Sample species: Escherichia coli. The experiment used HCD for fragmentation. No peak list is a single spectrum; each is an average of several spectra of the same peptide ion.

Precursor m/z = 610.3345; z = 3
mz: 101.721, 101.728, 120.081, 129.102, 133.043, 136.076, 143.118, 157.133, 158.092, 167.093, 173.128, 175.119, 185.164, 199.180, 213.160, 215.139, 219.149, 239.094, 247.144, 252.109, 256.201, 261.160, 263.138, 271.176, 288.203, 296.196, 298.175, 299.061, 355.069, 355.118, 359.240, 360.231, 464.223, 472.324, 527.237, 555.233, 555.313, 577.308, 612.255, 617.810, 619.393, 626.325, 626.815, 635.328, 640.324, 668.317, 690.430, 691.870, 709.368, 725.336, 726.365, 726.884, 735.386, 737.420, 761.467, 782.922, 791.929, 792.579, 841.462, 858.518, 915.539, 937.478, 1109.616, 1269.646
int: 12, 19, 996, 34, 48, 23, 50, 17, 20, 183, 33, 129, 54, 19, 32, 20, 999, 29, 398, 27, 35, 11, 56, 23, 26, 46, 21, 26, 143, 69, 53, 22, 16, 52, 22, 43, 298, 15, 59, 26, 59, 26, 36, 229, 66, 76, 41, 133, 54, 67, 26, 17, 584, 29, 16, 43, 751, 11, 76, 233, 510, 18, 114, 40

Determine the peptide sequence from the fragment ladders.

Precursor record: m/z 610.3345 | charge 3+ | neutral mass 1827.982 Da.

y ions in order from the C-terminus, measured from water plus a proton (19.018):
y1 175.119: +156.101 = R
y2 288.203: +113.084 = L/I
y3 359.240: +71.037 = A
y4 472.324: +113.084 = L/I
y5 619.393: +147.069 = F
y6 690.430: +71.037 = A
y7 761.467: +71.037 = A
y8 858.518: +97.051 = P
y9 915.539: +57.021 = G
y(n) 1109.616: +194.077 = maybe G + H; order not shown
y(n) 1269.646: +160.030 = maybe C + G; order not shown
Remainder from the last y ion to MH+: 559.34 = an unread stretch

b-ion ladder, read starting at the N-terminus, from a single proton (1.007):
b2 247.144: +246.137 = maybe F + V; order not shown
b3 360.231: +113.087 = L/I

The complement of y 1269.646 lies 200.12 from b 360.231: maybe L/I + S, or T + V; order not shown

What the steps support is <gap 246.137>L<gap 200.12><gap 160.030><gap 194.077>GPAAFLALR; they leave the rest open. Mass does not tell L from I, so L stands for either.

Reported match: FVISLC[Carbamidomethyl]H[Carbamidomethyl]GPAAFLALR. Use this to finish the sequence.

246.137: FV, 246.137 by calculation
200.12: SL, 200.116 by calculation
160.030: C[Carbamidomethyl], 160.031 by calculation
194.077: H[Carbamidomethyl], 194.080 by calculation
Total: 1827.982 Da calculated, 1827.982 Da from the precursor.

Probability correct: 0.99
Matched peaks: Imm-F = 120.081; Imm-C(cam) = 133.043; y1-NH3 = 158.092; y1 = 175.119; internal VI-CO = 185.164; internal VI = 213.160; a2 = 219.149; b2 = 247.144; internal H[Carbamidomethyl]G = 252.109; internal FL = 261.160; y2-NH3 = 271.176; y2 = 288.203; internal C[Carbamidomethyl]H[Carbamidomethyl] = 355.118; y3 = 359.240; b3 = 360.231; y4 = 472.324; internal SLC[Carbamidomethyl]H[Carbamidomethyl] = 555.233; y10++ = 555.313; y5 = 619.393; y11-NH3++ = 626.815; y11++ = 635.328; y6 = 690.430; y12++ = 691.870; y13++ = 735.386; y7 = 761.467; y14-H2O++ = 782.922; y14++ = 791.929; y15++ = 841.462; y8 = 858.518; y9 = 915.539; y10 = 1109.616; y11 = 1269.646